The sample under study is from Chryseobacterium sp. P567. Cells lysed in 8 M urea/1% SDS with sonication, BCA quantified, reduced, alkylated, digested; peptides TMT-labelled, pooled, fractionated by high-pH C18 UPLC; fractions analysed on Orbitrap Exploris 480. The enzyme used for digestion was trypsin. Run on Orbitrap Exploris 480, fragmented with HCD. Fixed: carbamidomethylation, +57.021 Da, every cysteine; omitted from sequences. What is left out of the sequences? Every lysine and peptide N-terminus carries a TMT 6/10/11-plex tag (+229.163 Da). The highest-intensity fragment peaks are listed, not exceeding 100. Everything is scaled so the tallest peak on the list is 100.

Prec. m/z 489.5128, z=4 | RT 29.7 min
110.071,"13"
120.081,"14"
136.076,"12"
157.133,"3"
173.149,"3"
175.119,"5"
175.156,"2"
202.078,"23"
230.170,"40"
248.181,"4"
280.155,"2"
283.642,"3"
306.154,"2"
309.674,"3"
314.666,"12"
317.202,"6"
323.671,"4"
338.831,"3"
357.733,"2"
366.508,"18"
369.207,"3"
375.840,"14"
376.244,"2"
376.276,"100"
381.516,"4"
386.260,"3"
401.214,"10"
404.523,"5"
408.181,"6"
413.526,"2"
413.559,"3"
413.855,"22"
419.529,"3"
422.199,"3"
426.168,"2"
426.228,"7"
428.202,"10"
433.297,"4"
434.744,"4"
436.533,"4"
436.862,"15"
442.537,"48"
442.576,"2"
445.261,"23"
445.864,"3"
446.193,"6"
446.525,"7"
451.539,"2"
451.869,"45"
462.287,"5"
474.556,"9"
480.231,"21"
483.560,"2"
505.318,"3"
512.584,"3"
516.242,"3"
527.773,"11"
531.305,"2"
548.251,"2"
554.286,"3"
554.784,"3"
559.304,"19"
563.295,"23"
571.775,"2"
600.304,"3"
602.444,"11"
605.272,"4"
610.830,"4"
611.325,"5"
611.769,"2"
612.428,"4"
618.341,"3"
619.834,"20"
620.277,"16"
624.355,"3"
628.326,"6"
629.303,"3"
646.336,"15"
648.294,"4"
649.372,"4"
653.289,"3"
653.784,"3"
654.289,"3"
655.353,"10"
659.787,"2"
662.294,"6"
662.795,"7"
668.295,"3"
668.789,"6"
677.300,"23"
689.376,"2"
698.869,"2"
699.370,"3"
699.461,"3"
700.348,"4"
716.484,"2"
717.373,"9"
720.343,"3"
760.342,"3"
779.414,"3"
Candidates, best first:
#1 SQNSALAGENNLLK + a calcium ion in place of two protons (+37.947 Da) (site open) (fairly high)
Precursor neutral mass: 1954.022 Da
Annotation: 376.28 is y1 | 602.44 is y3 | 716.48 is y4 | 527.77 is y7++ | 563.30 is y8++ | 619.83 is y9++ | 655.35 is y10++ | 698.87 is y11++ | 317.20 is b1 | 445.26 is b2 | 559.30 is b3 | 646.34 is b4 | 717.37 is b5 | 699.46 is y4-NH3 | 554.29 is y8-H2O++ | 554.78 is y8-NH3++ | 610.83 is y9-H2O++ | 611.33 is y9-NH3++ | 628.33 is b4-H2O | 629.30 is b4-NH3 | 700.35 is b5-NH3 | 531.31 is a3 | 618.34 is a4 | 689.38 is a5 | 230.17 is intact tag | 699.37 is y11++ 13C